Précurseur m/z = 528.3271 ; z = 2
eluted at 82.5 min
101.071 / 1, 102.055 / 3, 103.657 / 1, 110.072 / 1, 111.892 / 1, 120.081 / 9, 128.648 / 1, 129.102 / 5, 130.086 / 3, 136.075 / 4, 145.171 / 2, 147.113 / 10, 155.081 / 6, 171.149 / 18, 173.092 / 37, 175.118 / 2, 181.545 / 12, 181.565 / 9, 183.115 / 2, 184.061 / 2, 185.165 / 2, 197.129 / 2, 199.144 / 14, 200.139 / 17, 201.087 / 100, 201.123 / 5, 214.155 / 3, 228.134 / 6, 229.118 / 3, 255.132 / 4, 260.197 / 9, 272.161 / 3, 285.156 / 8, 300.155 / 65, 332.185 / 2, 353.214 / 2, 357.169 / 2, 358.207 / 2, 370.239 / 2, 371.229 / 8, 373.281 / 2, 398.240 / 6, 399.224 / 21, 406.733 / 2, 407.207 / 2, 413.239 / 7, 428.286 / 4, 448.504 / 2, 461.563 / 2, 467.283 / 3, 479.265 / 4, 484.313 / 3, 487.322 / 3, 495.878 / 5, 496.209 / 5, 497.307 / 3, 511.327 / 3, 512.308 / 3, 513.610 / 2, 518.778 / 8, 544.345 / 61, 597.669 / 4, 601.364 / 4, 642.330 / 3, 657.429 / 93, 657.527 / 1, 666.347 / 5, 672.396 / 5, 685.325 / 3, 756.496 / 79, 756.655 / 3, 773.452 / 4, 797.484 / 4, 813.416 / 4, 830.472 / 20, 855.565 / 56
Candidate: AEVVLGNIIK
Reliability: very strong, 99%
Modifications: none; Calculated monoisotopic mass: 1054.6386 Da; Precursor mass error: +0.9 ppm; Explained intensity: 75%; Bond coverage: 8 of 9; From protein: Voltage-gated potassium channel subunit beta-2 (Kcnab2, P62482); Taxon: Mus musculus; Order not shown by the fragments: A1-E2
Interpreted peaks: 201.09 is b2, 657.43 is y6, 756.50 is y7, 300.16 is b3, 544.35 is y5, 855.57 is y8, 173.09 is a2, 399.22 is b4, 171.15 is int. VV-CO, 199.14 is int. VV, 147.11 is y1, 260.20 is y2, 371.23 is a4, 398.24 is int. LGNI, 129.10 is y1-H2O, 201.12 is int. EV-CO, 666.35 is b7-NH3, 428.29 is y8++, 272.16 is a3, 102.06 is immonium E, 484.31 is a5, 130.09 is y1-NH3, 487.32 is y4, 229.12 is int. EV, 512.31 is b5, 370.24 is y7-NH3++, 373.28 is y3
Another precursor seems to contribute: NLGTALAELR (2+, m/z 529.30): 175.12 is y1, 228.13 is b2, 285.16 is b3, 601.36 is y5, 773.45 is y7, 830.47 is y8

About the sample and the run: Organism of origin: Mus musculus. Sample conditions: strain: immortalized bone-marrow-derived macrophages (iBMDM); material: cells; genotype: wild type; treatment: Pam3CSK4 priming then transfected Kdo2-lipid A (double stimulation); time: 6 h priming then 24 h transfection. The protease here was trypsin. Instrument and fragmentation method: LTQ Orbitrap Elite, HCD.